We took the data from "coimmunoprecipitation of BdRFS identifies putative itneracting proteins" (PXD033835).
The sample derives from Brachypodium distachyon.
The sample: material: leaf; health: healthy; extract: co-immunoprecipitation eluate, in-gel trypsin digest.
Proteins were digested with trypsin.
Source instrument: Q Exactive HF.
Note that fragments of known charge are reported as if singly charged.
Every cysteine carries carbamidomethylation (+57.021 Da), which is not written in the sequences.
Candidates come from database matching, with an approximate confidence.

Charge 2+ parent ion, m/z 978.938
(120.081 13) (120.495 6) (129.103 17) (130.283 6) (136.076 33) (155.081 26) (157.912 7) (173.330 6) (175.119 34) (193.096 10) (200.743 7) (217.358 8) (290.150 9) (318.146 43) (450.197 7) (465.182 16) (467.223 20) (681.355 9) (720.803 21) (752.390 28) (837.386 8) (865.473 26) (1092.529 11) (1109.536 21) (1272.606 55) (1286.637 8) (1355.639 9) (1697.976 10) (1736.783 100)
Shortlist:
* GYPGYM[Oxidation]YT[Formyl]DLATIYER [toss-up, 50%]
* GYP[Oxidation]GYMYT[Formyl]DLATIYER [long shot, 35%]
The fragments leave the site open.
Observed mass: 1955.861 Da
Fragment matches for the leading candidate:
m/z 175.119: y(1)
m/z 467.223: y(3)
m/z 681.355: y(5)
m/z 752.390: y(6)
m/z 865.473: y(7)
m/z 1109.536: y(9)
m/z 1272.606: y(10)
m/z 1736.783: y(14)
m/z 318.146: b(3)
m/z 450.197: y(3)-NH3
m/z 1092.529: y(9)-NH3
m/z 1355.639: y(11)-CH4SO
m/z 193.096: a(2)
m/z 290.150: a(3)
m/z 155.081: int PG
m/z 465.182: int PGYM[Oxidation]
m/z 136.076: immonium Y